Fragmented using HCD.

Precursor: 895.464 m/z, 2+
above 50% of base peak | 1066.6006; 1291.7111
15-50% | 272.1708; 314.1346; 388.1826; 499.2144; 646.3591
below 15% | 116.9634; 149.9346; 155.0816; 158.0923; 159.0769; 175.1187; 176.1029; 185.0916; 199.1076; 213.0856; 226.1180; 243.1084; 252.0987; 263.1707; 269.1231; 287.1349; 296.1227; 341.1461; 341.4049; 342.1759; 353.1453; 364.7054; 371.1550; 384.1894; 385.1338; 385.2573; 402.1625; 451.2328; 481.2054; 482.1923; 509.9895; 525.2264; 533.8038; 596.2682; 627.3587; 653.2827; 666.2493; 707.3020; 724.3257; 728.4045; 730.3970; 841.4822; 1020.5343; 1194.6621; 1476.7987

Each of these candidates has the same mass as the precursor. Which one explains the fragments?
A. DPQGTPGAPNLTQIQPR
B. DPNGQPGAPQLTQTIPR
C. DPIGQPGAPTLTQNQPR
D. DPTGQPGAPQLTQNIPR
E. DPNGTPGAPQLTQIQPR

Option D, DPTGQPGAPQLTQNIPR.

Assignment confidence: 99%
Ion assignments: 155.08 int(PG); 158.09 y1-NH3; 159.08 int(TG); 175.12 y1; 185.09 a2; 199.11 int(PT); 213.09 b2; 226.12 int(QP); 243.11 int(QN); 269.12 int(TGQ-H2O); 272.17 y2; 287.13 int(TGQ); 296.12 b3-H2O; 314.13 b3; 353.15 b4-H2O; 371.16 b4; 384.19 int(PTGQ); 385.26 y3; 451.23 int(PGAPQ); 481.21 b5-H2O; 482.19 b5-NH3; 499.21 b5; 533.80 y9(2+); 596.27 b6; 627.36 y5; 646.36 y12(2+); 653.28 b7; 707.30 b8-NH3; 724.33 b8; 728.40 y6; 841.48 y7; 1066.60 y9; 1194.66 y11; 1291.71 y12; 1476.80 y14